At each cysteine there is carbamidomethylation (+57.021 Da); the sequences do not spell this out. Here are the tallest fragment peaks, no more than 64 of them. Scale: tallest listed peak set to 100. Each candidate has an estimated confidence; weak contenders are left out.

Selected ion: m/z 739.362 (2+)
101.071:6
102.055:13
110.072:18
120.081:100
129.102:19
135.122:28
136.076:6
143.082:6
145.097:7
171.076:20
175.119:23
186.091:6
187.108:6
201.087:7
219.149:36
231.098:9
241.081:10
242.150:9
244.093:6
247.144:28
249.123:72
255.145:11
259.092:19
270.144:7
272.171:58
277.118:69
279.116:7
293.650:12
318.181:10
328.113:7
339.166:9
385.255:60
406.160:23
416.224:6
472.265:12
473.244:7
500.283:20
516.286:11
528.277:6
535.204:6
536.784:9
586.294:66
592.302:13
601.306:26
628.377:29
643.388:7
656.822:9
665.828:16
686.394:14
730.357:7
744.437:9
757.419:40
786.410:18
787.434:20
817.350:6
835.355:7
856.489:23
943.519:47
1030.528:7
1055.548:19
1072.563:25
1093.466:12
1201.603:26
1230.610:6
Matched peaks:
* 175.119 = y1
* 272.171 = y2
* 385.255 = y3
* 500.283 = y4
* 628.377 = y5
* 757.419 = y6
* 856.489 = y7
* 943.519 = y8
* 472.265 = y8²⁺
* 1072.563 = y9
* 536.784 = y9²⁺
* 1201.603 = y10
* 601.306 = y10²⁺
* 665.828 = y11²⁺
* 277.118 = b2
* 406.160 = b3
* 535.204 = b4
* 1093.466 = b9
* 255.145 = y2-NH3
* 528.277 = y9-NH3²⁺
* 592.302 = y10-H2O²⁺
* 656.822 = y11-H2O²⁺
* 249.123 = a2
* 730.357 = p-H2O²⁺
* 187.108 = int. SV
* 231.098 = int. EE-CO
* 241.081 = int. EE-H2O
* 259.092 = int. EE
* 102.055 = immonium E
* 120.081 = immonium F
Peptide call: FEEESVEKDIPR [high]
Calculated monoisotopic mass: 1476.7096 Da
Intensity explained: 64%
Cleavages seen: 11 of 11
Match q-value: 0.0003
Protein: Chitinase-like protein 3 (Chil3, O35744)
Residues: 166-177
Organism: Mus musculus
Precursor neutral mass: 1476.709 Da

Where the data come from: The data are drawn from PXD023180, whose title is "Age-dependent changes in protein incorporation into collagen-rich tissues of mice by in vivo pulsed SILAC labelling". Material from Mus musculus was analysed. Conditions of this sample: treatment: pulsed SILAC heavy lysine diet. enzyme=trypsin. The fragmentation method was HCD.